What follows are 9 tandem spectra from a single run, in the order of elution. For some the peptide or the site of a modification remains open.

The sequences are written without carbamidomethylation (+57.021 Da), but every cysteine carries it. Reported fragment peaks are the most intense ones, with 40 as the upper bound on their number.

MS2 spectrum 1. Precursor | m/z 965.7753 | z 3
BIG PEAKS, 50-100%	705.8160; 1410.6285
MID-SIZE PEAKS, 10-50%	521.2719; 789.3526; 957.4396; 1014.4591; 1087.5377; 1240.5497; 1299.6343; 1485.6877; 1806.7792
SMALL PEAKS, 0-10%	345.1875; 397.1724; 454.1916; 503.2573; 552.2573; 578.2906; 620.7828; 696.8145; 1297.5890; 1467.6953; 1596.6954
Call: GP(ox)PGPVGPP(ox)GSNGPVGEP(ox)GPEGPAGNDGTP(ox)GR
Confidence: 0.20
Competing matches: GPP(ox)GPVGPPGSNGP(ox)VGEP(ox)GPEGPAGNDGTP(ox)GR [0.15]
Assigned peaks (best match): 345.1875 is y3 | 397.1724 is internal-EP(ox)GP | 454.1916 is internal-P(ox)GPEG | 503.2573 is y5 | 521.2719 is b6 | 578.2906 is b7 | 620.7828 is y13^2 | 696.8145 is y15-18^2 | 705.8160 is y15^2 | 789.3526 is y8 | 957.4396 is y10 | 1014.4591 is y11 | 1240.5497 is y13 | 1297.5890 is y14 | 1299.6343 is b15 | 1410.6285 is y15 | 1467.6953 is b17-18 | 1485.6877 is b17 | 1596.6954 is y17

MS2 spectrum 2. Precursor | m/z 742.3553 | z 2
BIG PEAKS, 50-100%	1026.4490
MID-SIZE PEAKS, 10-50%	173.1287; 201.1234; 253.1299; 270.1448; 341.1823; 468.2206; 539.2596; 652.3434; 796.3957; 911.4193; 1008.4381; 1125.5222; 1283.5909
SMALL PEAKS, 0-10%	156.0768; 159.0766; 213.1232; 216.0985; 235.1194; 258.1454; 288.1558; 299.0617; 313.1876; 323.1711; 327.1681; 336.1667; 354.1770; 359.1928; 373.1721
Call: no peptide assigned

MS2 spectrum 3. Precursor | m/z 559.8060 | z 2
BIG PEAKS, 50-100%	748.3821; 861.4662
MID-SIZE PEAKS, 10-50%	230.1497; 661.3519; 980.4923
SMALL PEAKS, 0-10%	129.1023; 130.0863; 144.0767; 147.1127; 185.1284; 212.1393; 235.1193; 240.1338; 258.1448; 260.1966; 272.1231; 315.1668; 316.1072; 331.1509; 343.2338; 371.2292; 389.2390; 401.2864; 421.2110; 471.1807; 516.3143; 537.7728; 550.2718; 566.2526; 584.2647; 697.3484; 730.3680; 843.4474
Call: (carb)-ITGTKEGIEK
Confidence: 0.75
Assigned peaks: 129.1023 is a1 | 130.0863 is y1-17 | 147.1127 is y1 | 230.1497 is a2 | 240.1338 is b2-18 | 258.1448 is b2 | 315.1668 is b3 | 371.2292 is y3-18 | 389.2390 is y3 | 730.3680 is b7 | 861.4662 is y8

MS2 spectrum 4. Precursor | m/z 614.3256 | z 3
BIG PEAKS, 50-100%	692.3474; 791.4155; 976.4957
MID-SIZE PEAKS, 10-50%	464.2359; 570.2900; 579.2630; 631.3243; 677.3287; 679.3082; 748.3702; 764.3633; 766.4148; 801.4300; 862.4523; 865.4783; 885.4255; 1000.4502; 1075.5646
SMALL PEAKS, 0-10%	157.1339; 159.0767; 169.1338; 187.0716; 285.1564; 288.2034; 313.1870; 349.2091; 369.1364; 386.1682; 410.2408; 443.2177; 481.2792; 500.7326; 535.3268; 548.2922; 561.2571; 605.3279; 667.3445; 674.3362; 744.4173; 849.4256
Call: ALQEQPVVNAVIDDTTK
Confidence: 0.99
Assigned peaks: 157.1339 is a2 | 285.1564 is internal-VNA | 313.1870 is b3 | 349.2091 is y3 | 386.1682 is internal-QEQ | 410.2408 is internal-PVVN | 443.2177 is internal-VIDD | 464.2359 is y4 | 481.2792 is internal-PVVNA | 561.2571 is y5-18 | 570.2900 is b5 | 579.2630 is y5 | 667.3445 is b6 | 674.3362 is y6-18 | 692.3474 is y6 | 766.4148 is b7 | 791.4155 is y7 | 862.4523 is y8 | 865.4783 is b8 | 976.4957 is y9 | 1075.5646 is y10

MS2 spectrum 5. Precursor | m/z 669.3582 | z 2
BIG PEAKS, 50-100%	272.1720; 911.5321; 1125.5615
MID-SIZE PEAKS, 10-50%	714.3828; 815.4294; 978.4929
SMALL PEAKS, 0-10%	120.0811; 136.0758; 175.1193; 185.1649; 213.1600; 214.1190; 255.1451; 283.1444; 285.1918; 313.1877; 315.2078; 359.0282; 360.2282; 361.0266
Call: VLFYTDLVN(deam)PR
Confidence: 0.98
Assigned peaks: 120.0811 is imm(F) | 136.0758 is imm(Y) | 175.1193 is y1 | 185.1649 is a2 | 213.1600 is b2 | 255.1451 is y2-17 | 272.1720 is y2 | 360.2282 is b3 | 714.3828 is y6 | 815.4294 is y7 | 978.4929 is y8 | 1125.5615 is y9

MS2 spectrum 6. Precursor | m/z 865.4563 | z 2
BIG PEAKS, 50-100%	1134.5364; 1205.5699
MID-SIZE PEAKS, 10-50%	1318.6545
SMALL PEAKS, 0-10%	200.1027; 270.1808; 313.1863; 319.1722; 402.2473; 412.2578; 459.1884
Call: VLGAALAGCELAW(ox)GVAR
Confidence: 0.35
Assigned peaks: 200.1027 is internal-GAA | 270.1808 is b3 | 313.1863 is internal-LGAA | 402.2473 is y4 | 412.2578 is b5 | 1134.5364 is y10 | 1205.5699 is y11 | 1318.6545 is y12

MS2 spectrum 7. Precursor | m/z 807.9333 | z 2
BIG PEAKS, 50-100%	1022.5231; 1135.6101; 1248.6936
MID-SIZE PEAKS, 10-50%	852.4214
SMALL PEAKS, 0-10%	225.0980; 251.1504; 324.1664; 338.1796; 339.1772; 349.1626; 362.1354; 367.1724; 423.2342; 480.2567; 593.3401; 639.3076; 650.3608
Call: (carb)-VSHLLGINVTDFTR
Confidence: 0.70
Assigned peaks: 225.0980 is internal-SH | 251.1504 is internal-HL | 338.1796 is internal-SHL | 339.1772 is a3 | 349.1626 is b3-18 | 367.1724 is b3 | 423.2342 is y3 | 480.2567 is b4 | 593.3401 is b5 | 639.3076 is y5 | 650.3608 is b6 | 852.4214 is y7 | 1022.5231 is y9 | 1135.6101 is y10 | 1248.6936 is y11

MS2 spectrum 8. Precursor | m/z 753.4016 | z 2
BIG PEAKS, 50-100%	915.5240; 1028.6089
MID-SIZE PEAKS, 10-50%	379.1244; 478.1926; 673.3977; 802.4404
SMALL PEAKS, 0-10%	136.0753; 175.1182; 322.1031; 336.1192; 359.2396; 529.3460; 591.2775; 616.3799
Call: (carb)-DYGVLLEGSGLALR
Confidence: 0.85
Assigned peaks: 136.0753 is imm(Y) | 175.1182 is y1 | 322.1031 is b2 | 359.2396 is y3 | 379.1244 is b3 | 478.1926 is b4 | 529.3460 is y5 | 591.2775 is b5 | 616.3799 is y6 | 673.3977 is y7 | 802.4404 is y8 | 915.5240 is y9 | 1028.6089 is y10

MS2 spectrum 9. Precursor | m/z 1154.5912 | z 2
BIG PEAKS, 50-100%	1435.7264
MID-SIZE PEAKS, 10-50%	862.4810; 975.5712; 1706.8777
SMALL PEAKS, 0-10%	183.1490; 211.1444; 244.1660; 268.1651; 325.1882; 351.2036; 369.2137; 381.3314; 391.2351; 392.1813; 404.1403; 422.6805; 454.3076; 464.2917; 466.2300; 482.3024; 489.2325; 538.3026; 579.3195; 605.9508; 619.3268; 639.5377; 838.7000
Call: IYDPLGTISEEDLPNLFFPK
Confidence: 0.90
Assigned peaks: 183.1490 is internal-PL-28 | 211.1444 is internal-PL | 244.1660 is y2 | 268.1651 is internal-PLG | 325.1882 is internal-LPN | 369.2137 is internal-PLGT | 391.2351 is y3 | 392.1813 is b3 | 489.2325 is b4 | 538.3026 is y4 | 619.3268 is internal-PNLFF | 862.4810 is y7 | 975.5712 is y8 | 1435.7264 is y12 | 1706.8777 is y15

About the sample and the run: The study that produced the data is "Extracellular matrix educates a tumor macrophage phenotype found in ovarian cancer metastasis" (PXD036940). organism=Homo sapiens. The study asks whether the tumor extracellular matrix directly educates tumor-associated macrophage phenotypes in ovarian cancer omental metastasis. Patient metastatic tissues were decellularized, and their ECM composition was profiled by ECM-focused proteomics; these profiles were grouped into ECM composition groups and related to disease score and immune cell counts. Monocytes were then cultured on the decellularized tissues. The sample: clinical group: ovarian cancer metastasis; extract: ECM enrichment, urea solubilization, trypsin digest. Digestion: trypsin. Instrument = Q Exactive.